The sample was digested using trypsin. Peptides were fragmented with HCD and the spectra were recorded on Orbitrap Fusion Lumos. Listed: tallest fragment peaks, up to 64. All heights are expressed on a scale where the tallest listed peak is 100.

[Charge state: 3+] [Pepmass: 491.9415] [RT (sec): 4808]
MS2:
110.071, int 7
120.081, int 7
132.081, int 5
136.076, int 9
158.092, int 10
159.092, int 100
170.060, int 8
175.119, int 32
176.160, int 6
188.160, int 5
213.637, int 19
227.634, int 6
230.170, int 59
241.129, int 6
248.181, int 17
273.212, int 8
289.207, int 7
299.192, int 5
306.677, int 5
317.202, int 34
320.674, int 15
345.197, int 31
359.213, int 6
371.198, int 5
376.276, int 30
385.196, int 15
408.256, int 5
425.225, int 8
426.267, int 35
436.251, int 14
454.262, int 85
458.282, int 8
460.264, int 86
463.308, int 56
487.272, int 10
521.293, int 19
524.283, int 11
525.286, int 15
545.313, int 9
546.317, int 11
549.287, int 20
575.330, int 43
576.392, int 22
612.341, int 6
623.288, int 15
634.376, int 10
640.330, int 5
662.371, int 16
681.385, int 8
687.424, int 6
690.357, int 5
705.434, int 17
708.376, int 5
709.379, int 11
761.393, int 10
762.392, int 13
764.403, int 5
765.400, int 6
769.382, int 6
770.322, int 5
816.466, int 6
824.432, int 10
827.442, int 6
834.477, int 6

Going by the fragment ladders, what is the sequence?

Neutral mass 1472.803 Da (precursor m/z 491.9415, 3+).

With water plus a proton (19.018) as the starting point, the y ladder from the C-terminus reads:
y1 376.276: +357.258 = K(+229.16)
y2 463.308: +87.032 = S
y3 576.392: +113.084 = L/I
y4 705.434: +129.042 = E
y5 834.477: +129.043 = E
From the last y ion up to MH+: 639.33 = a gap, left open

b ladder, read from the N-terminal end, beginning with a proton (1.007):
b1 317.202: +316.195 = S with the terminal +229.16
b2 454.262: +137.060 = H
b4 769.382: +315.120 = a gap (could be E + W, in either order)

Given the precursor mass, the b ion at 454.262 and the y ion at 834.477 break bonds that are 186.08 apart: W

Match: [+229.1629]-SHWEELSK[+229.1629], calculated mass 1472.803 Da. The mass differences alone cannot distinguish L from I.

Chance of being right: 0.99
Fragment assignments:
mz,ion
159.092,imm W
454.262,b2
230.170,tag ion
463.308,y2
426.267,a2
317.202,b1
376.276,y1
576.392,y3
705.434,y4
385.196,b4++
320.674,b3++
436.251,b2-H2O
289.207,a1
110.071,imm H
687.424,y4-H2O
769.382,b4
612.341,a3
834.477,y5
227.634,b2++
816.466,y5-H2O